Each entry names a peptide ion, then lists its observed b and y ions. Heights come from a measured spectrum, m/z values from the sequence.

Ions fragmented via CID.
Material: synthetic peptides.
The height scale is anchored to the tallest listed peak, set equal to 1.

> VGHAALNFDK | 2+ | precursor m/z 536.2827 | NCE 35
mass 262.140 | intensity 0.020 | label y2
mass 294.156 | intensity 0.130 | label b3
mass 365.193 | intensity 0.090 | label b4
mass 409.208 | intensity 0.020 | label y3
mass 436.230 | intensity 0.050 | label b5
mass 458.238 | intensity 1.000 | label y8 2+
mass 486.749 | intensity 0.190 | label y9 2+
mass 523.251 | intensity 0.060 | label y4
mass 549.314 | intensity 0.040 | label b6
mass 636.335 | intensity 0.080 | label y5
mass 663.357 | intensity 0.020 | label b7
mass 707.372 | intensity 0.230 | label y6
mass 778.409 | intensity 0.260 | label y7
mass 810.426 | intensity 0.030 | label b8
mass 925.453 | intensity 0.060 | label b9

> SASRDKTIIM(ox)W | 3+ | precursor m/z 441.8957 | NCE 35
mass 159.076 | intensity 0.090 | label b2
mass 205.097 | intensity 0.290 | label y1
mass 352.133 | intensity 0.100 | label y2
mass 373.693 | intensity 0.120 | label b7 2+
mass 404.225 | intensity 0.010 | label y6 2+
mass 430.235 | intensity 0.150 | label b8 2+
mass 465.217 | intensity 0.030 | label y3
mass 486.777 | intensity 0.230 | label b9 2+
mass 560.295 | intensity 1.000 | label b10 2+
mass 583.305 | intensity 0.120 | label y9 2+
mass 618.824 | intensity 0.010 | label y10 2+

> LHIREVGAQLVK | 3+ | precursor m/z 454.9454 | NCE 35
mass 147.113 | intensity 0.040 | label y1
mass 246.181 | intensity 0.030 | label y2
mass 251.150 | intensity 0.340 | label b2
mass 260.671 | intensity 0.020 | label b4 2+
mass 325.193 | intensity 0.050 | label b5 2+
mass 364.234 | intensity 0.030 | label b3
mass 374.727 | intensity 0.130 | label b6 2+
mass 403.238 | intensity 0.030 | label b7 2+
mass 438.756 | intensity 0.030 | label b8 2+
mass 487.324 | intensity 0.020 | label y4
mass 500.301 | intensity 0.080 | label y9 2+
mass 502.785 | intensity 0.240 | label b9 2+
mass 556.843 | intensity 1.000 | label y10 2+
mass 559.327 | intensity 0.340 | label b10 2+
mass 608.862 | intensity 0.100 | label b11 2+
mass 615.382 | intensity 0.140 | label y6
mass 625.372 | intensity 0.290 | label y11 2+
mass 649.378 | intensity 0.010 | label b5
mass 714.451 | intensity 0.020 | label y7
mass 748.446 | intensity 0.010 | label b6
mass 1004.564 | intensity 0.010 | label b9